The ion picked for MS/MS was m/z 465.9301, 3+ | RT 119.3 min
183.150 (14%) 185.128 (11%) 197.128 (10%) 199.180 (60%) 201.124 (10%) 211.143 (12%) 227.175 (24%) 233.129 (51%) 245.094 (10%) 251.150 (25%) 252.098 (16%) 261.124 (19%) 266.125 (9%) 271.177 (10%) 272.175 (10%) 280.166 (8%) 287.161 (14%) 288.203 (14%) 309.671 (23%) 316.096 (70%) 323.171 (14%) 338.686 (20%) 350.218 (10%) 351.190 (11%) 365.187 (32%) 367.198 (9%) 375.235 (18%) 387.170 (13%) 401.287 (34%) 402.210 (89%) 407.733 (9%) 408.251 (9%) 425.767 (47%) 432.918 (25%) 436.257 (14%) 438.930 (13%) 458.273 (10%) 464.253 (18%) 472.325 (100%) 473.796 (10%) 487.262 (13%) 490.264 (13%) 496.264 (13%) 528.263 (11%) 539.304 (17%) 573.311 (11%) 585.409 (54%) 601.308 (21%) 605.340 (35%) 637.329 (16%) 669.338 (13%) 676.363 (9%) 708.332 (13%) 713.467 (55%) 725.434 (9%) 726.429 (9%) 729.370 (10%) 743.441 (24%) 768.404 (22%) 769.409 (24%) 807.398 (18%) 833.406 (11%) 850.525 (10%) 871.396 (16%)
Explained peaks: 271.177 -> y2-17, 288.203 -> y2, 316.096 -> b3-18, 350.218 -> VLH internal, 401.287 -> y3, 425.767 -> y7^2, 472.325 -> y4, 473.796 -> y8-17^2, 585.409 -> y5, 713.467 -> y6, 850.525 -> y7
Best candidate: EGM[+15.9949]VLHQIALIR - 99%
Formula: C61H106N18O17S
Calculated mass: 1394.7704 Da
Mass error: -1.4 ppm
Explained intensity: 30%
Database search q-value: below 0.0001
Source protein: Exopolyphosphatase, putative (CT1713, Q8KBS0)
Organism: Chlorobaculum tepidum
Neutral mass: 1394.768 Da

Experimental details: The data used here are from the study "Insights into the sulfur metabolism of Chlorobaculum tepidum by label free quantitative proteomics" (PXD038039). The analysed material came from Chlorobaculum tepidum TLS. Conditions of this sample: material: whole cell lysate; time: 40 hours post incubation. enzyme=trypsin. Fragmentation = HCD.